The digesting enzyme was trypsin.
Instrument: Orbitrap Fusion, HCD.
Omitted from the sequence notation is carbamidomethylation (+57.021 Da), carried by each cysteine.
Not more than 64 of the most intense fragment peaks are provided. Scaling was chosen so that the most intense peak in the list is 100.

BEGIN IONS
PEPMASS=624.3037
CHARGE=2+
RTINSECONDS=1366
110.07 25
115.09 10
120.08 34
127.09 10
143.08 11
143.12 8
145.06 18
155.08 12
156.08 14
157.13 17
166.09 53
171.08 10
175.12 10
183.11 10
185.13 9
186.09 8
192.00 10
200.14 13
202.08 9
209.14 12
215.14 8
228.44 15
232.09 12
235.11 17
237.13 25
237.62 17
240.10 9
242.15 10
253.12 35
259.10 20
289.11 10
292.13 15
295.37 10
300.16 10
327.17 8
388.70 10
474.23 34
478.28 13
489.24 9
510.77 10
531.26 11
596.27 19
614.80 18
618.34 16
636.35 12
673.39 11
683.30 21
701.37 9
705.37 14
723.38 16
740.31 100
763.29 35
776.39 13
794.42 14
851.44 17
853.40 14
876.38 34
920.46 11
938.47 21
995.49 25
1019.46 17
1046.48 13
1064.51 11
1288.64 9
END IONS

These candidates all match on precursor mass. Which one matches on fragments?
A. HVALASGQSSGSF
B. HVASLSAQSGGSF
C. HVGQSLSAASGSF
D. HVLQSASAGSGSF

Final answer: D, HVLQSASAGSGSF. The number of matched b and y ions is 7 for A, 8 for B, 6 for C and 11 for D.

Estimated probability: 99%
Annotated peaks: 110.07 [H immonium], 120.08 [F immonium], 145.06 [internal GS], 166.09 [y1], 202.08 [internal GSG], 209.14 [a2], 232.09 [internal SGS], 235.11 [y2-H2O], 237.13 [b2], 253.12 [y2], 289.11 [internal GSGS], 292.13 [y3-H2O], 388.70 [b8-H2O^2], 478.28 [b4], 489.24 [b11-H2O^2], 618.34 [b6-H2O], 636.35 [b6], 683.30 [y8], 705.37 [b7-H2O], 723.38 [b7], 794.42 [b8], 851.44 [b9], 920.46 [b10-H2O], 938.47 [b10], 995.49 [b11], 1064.51 [b12-H2O]